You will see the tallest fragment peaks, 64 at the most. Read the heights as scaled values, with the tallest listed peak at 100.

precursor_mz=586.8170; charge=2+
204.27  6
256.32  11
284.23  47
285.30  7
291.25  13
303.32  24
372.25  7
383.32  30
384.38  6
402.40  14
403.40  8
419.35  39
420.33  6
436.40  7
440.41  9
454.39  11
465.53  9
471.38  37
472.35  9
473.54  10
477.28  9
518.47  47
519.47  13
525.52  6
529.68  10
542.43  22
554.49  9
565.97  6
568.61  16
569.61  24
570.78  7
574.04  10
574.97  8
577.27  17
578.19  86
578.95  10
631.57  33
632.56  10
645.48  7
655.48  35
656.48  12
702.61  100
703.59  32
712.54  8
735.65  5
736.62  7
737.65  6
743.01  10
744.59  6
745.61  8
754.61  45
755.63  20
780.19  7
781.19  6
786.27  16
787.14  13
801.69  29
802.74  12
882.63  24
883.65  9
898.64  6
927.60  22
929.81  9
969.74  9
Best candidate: GGEQVALVQSGK (prob. 0.99)
Modifications: none | Molecular formula: C49H85N15O18 | Explained intensity: 64% | Observed mass: 1171.619 Da
Annotation:
mz,ion
204.27,y2 +GK
291.25,y3 +S
419.35,y4 +Q
518.47,y5 +V
631.57,y6 +L
702.61,y7 +A
801.69,y8 +V
929.81,y9 +Q
465.53,y9^2
372.25,b4
471.38,b5 +V
542.43,b6 +A
655.48,b7 +L
754.61,b8 +V
882.63,b9 +Q
969.74,b10 +S
402.40,y4-17
454.39,b5-17
525.52,b6-17
736.62,b8-18
578.19,precursor-18^2
420.33,y4 iso1
472.35,b5 iso1
519.47,y5 iso1
632.56,y6 iso1
656.48,b7 iso1
703.59,y7 iso1
755.63,b8 iso1
802.74,y8 iso1
883.65,b9 iso1

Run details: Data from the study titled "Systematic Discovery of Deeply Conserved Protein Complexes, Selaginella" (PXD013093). The sample was prepared from Selaginella moellendorffii. Conditions of this sample: run type: fraction series; material: green tissue; extract: native protein extract, size exclusion chromatography; fraction: SEC fraction 20. The protein sample was treated with trypsin for digestion. Instrument = Orbitrap Fusion Lumos. Low-resolution MS/MS; allow 0.5 m/z on fragment masses.